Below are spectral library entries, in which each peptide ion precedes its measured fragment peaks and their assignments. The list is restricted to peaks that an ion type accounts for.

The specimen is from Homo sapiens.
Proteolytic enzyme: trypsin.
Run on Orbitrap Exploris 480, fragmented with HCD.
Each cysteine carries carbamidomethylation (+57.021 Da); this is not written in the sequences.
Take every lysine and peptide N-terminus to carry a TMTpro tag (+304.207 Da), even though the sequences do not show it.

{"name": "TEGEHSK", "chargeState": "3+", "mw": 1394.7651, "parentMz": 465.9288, "peak_list": [[110.071, 100, "imm(H)"], [305.215, 13, "cleaved tag"], [338.209, 8, "y3^2"], [406.262, 7, "b1"], [451.320, 13, "y1"], [459.927, 3, "prec-H2O^3"], [535.304, 6, "b2"], [538.352, 28, "y2"], [592.326, 14, "b3"], [675.412, 4, "y3"], [693.374, 13, "a4"], [721.368, 29, "b4"]]}
Est. probability: 99%

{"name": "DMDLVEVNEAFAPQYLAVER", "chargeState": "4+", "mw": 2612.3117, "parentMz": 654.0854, "peak_list": [[120.081, 42, "imm(F)"], [136.076, 51, "imm(Y)"], [175.119, 24, "y1"], [191.118, 6, "int. AF-CO"], [198.124, 7, "int. PQ-CO"], [201.087, 5, "int. EA"], [201.123, 10, "int. DL-CO"], [214.119, 7, "int. VN"], [216.098, 6, "int. NE-CO"], [219.113, 7, "int. AF"], [226.082, 12, "int. NE-H2O"], [226.119, 32, "int. PQ"], [229.118, 15, "int. DL"], [244.093, 32, "int. NE"], [249.160, 6, "int. YL-CO"], [277.155, 5, "int. YL"], [287.135, 6, "y2-NH3"], [297.119, 6, "int. NEA-H2O"], [304.161, 6, "y2"], [305.215, 9, "cleaved tag"], [315.130, 21, "int. NEA"], [325.151, 6, "int. EVN-H2O"], [343.161, 7, "int. EVN"], [389.182, 10, "int. PQY"], [403.230, 10, "y3"], [420.241, 16, "b1"], [474.267, 31, "y4"], [479.753, 5, "y8-NH3^2"], [488.267, 9, "y8^2"], [551.282, 8, "b2"], [587.351, 23, "y5"], [666.309, 100, "b3"], [750.415, 36, "y6"], [779.393, 89, "b4"], [861.446, 8, "y7-NH3"], [878.464, 34, "b5"], [975.526, 57, "y8"], [1007.504, 30, "b6"], [1046.565, 15, "y9"], [1193.630, 13, "y10"], [1264.666, 5, "y11"]]}
Est. probability: 99%